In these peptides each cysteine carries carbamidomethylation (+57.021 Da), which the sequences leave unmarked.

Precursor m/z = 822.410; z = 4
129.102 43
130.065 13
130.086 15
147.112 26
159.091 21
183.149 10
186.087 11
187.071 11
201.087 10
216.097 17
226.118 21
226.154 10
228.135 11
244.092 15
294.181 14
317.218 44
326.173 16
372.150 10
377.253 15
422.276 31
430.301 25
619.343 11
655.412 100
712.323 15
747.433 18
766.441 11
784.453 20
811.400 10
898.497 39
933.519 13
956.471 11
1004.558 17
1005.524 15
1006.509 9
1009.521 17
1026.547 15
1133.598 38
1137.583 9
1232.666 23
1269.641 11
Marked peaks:
m/z 147.112: y1+ +K
m/z 317.218: y3+ +GL
m/z 430.301: y4+ +L
m/z 655.412: y6+ +PQ
m/z 784.453: y7+ +E
m/z 898.497: y8+ +N
m/z 1026.547: y9+ +Q
m/z 1269.641: y11+ +DQ
m/z 226.154: b2+ +KP
m/z 422.276: b4+ +PV
m/z 747.433: b7+ +PLD
m/z 933.519: b8+ +W
m/z 1004.558: b9+ +A
m/z 1133.598: b10+ +E
m/z 1232.666: b11+ +V
m/z 129.102: y1-H2O+
m/z 130.086: y1-NH3+
m/z 766.441: y7-H2O+
m/z 1137.583: y10-NH3+
m/z 186.087: int QG
m/z 187.071: int GE
m/z 201.087: int AE
m/z 216.097: int QS
m/z 226.118: int PQ
m/z 228.135: int VQ
m/z 244.092: int DQ
m/z 294.181: int PPV
m/z 326.173: int PLD
m/z 372.150: int DQQ
m/z 619.343: int PPVPLD
m/z 712.323: int PLDWAE
m/z 159.091: W immonium
Candidate: KPPVPLDWAEVQSQGEANADQQNEPQLGLK (0.99)
Modifications: none; Chemical formula: C143H224N40O49; Calculated mass: 3285.6266 Da; Bonds covered: 15 of 29; Protein match: SUMO-activating enzyme subunit 2 (Uba2, Q9Z1F9); Taxon: Mus musculus; Order not shown by the fragments: K1-P2, P3-V4, P5-D7, Q12-A19, D20-Q21, P25-Q26, G28-L29

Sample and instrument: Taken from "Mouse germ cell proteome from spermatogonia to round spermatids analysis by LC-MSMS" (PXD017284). The material is from Mus musculus. Conditions of this sample: material: male germ cells; fraction: fraction 2. Digested with trypsin. Instrument: Q Exactive HF (fragmentation by HCD).